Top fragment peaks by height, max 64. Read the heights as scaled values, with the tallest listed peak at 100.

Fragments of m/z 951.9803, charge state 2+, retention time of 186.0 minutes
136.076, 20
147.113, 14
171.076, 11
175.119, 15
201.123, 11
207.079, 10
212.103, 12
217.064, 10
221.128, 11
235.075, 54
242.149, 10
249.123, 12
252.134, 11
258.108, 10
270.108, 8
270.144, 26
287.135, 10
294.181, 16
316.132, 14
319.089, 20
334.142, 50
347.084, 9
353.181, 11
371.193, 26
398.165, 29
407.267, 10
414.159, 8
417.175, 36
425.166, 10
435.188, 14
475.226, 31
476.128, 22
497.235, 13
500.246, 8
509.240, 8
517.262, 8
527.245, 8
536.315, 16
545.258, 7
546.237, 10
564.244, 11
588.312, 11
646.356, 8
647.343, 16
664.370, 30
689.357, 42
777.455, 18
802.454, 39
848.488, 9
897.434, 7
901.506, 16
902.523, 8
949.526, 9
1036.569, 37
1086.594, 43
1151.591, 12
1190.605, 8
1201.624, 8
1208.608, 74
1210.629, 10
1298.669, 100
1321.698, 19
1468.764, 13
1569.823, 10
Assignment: M[Oxidation]SVTFIGN[Deamidated]STAIQELFK, 99%
Modifications: oxidation on M1 and deamidation on N8
Chemical formula: C85H135N19O28S
Calculated monoisotopic mass: 1901.9445 Da
Precursor mass error: +0.8 ppm
Bonds covered: 15 of 16
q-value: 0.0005
Measured neutral mass: 1901.946 Da
Stretches of unproven order: M1-S2
Annotated peaks:
136.076, 20 none
147.113, 14 y_1
171.076, 11 b_2-64
175.119, 15 none
201.123, 11 int. VT
207.079, 10 a_2
212.103, 12 none
217.064, 10 b_2-18
221.128, 11 int. TF-28
235.075, 54 b_2
242.149, 10 int. IQ
249.123, 12 int. TF
252.134, 11 none
258.108, 10 int. QE
270.108, 8 none
270.144, 26 b_3-64
287.135, 10 none
294.181, 16 y_2
316.132, 14 b_3-18
319.089, 20 none
334.142, 50 b_3
347.084, 9 none
353.181, 11 none
371.193, 26 b_4-64
398.165, 29 none
407.267, 10 y_3
414.159, 8 none
417.175, 36 b_4-18
425.166, 10 none
435.188, 14 b_4
475.226, 31 none
476.128, 22 none
497.235, 13 none
500.246, 8 none
509.240, 8 none
517.262, 8 none
527.245, 8 none
536.315, 16 y_4
545.258, 7 none
546.237, 10 none
564.244, 11 b_5-18
588.312, 11 none
646.356, 8 y_5-18
647.343, 16 y_5-17
664.370, 30 y_5
689.357, 42 none
777.455, 18 y_6
802.454, 39 none
848.488, 9 y_7
897.434, 7 none
901.506, 16 none
902.523, 8 none
949.526, 9 y_8
1036.569, 37 y_9
1086.594, 43 none
1151.591, 12 y_10
1190.605, 8 y_11-18
1201.624, 8 none
1208.608, 74 y_11
1210.629, 10 none
1298.669, 100 none
1321.698, 19 y_12
1468.764, 13 y_13
1569.823, 10 y_14

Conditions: The sample derives from Schistosoma mansoni. Experimental condition: material: male head; time: adult, 45 days after mouse infection; sex: male. The protein sample was treated with trypsin for digestion.